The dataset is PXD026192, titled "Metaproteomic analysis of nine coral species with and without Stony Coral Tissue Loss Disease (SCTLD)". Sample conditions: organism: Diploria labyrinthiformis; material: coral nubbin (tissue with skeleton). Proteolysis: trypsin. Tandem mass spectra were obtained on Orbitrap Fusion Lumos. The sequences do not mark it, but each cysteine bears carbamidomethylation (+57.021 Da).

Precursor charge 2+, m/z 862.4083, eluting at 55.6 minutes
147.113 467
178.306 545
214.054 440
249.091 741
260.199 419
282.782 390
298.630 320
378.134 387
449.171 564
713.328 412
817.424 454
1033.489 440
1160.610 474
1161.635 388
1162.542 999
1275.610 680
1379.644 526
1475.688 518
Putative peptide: TM(ox)EALEDTWENLQK [99%]
Molecular formula: C73H114N18O28S
Error: +14.5 ppm
Intensity explained: 57%
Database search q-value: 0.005
Cleavage: one end was not made by the enzyme
Residues whose order the peaks leave open: T1-M2, D7-T8, W9-Q13
Peak annotations: 147.113 -> y1+, 817.424 -> y6+, 1033.489 -> y8+, 1162.542 -> y9+, 1275.610 -> y10+, 1475.688 -> y12+, 249.091 -> b2+, 378.134 -> b3+, 449.171 -> b4+